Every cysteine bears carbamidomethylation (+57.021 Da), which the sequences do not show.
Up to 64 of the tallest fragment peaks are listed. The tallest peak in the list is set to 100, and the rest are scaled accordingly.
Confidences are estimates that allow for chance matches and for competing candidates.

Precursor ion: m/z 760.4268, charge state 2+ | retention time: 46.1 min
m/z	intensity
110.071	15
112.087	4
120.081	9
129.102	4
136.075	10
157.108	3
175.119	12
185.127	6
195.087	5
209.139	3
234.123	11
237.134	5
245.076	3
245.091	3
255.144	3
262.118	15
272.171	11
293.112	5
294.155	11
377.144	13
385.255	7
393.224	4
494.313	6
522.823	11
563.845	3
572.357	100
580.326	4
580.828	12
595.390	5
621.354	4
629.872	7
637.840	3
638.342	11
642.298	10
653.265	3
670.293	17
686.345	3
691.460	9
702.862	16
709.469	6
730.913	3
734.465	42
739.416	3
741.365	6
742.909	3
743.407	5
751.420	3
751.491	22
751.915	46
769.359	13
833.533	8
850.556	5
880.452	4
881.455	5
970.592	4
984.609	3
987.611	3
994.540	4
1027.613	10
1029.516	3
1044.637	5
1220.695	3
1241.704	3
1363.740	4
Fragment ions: 572.357 y10(2+), 751.915 parent-NH3(2+), 734.465 y6-NH3, 751.491 y6, 670.293 b6, 262.118 b2, 110.071 imm. H, 769.359 b7, 377.144 b3, 175.119 y1, 294.155 int(VGH), 522.823 y9(2+), 272.171 y2, 234.123 a2, 642.298 a6, 1027.613 y9-NH3, 120.081 imm. F, 833.533 y7-NH3, 385.255 y3, 629.872 y11(2+), 494.313 y8(2+), 741.365 a7, 850.556 y7, 237.134 int(HV), 1044.637 y9, 195.087 int(GH), 393.224 int(VGHV), 970.592 y8-NH3, 621.354 y11-NH3(2+), 112.087 imm. R-NH3, 987.611 y8, 563.845 y10-NH3(2+), 751.420 parent-H2O(2+), 255.144 y2-NH3, 245.091 b2-NH3, 209.139 int(HV-CO), 157.108 y1-H2O, 1241.704 y11-NH3, 653.265 b6-NH3
Top candidate: NFDVGHVPIRLPR
Assignment confidence: almost certain, 99%
Chemical formula: C69H110N22O17
Calculated mass: 1518.8419 Da
Mass error: -1.9 ppm
From protein: Methionine aminopeptidase 2 (METAP2, P50579)
Precursor neutral mass: 1518.839 Da

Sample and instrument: This sample is of Homo sapiens origin. Proteolysis was carried out with trypsin. The technique used to fragment the peptides was HCD.